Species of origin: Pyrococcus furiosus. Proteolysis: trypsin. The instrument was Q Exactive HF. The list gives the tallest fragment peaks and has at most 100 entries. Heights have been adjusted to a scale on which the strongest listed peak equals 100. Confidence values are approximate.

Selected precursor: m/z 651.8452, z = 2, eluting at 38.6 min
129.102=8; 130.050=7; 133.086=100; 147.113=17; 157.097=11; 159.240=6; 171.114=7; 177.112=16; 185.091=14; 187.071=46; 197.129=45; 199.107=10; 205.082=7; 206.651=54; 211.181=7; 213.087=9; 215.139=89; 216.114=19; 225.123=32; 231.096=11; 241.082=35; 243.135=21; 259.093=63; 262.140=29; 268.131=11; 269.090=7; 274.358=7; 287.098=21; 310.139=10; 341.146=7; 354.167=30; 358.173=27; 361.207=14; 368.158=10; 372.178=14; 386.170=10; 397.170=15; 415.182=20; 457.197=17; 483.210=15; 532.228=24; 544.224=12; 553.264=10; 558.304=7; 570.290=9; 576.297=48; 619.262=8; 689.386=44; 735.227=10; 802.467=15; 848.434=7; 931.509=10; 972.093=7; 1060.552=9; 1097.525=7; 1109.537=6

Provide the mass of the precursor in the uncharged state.
The value is 1301.676 Da, the product of (m/z − 1.00728) and 2.

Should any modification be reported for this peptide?
No modification to report.

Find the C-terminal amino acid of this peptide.
It is lysine (K).

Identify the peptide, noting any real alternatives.
ELEELLSQVDK
ID confidence: near certain, 99%

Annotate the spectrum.
- 129.102: y1-H2O
- 147.113: y1
- 215.139: a2
- 225.123: b2-H2O
- 243.135: b2
- 262.140: y2
- 354.167: b3-H2O
- 361.207: y3
- 372.178: b3
- 483.210: b4-H2O
- 576.297: y5
- 689.386: y6
- 802.467: y7
- 931.509: y8
- 1060.552: y9

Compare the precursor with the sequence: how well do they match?
+3.4 ppm, based on a calculated m/z of 651.8430.

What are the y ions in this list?
y1, y2, y3, y5, y6, y7, y8 and y9.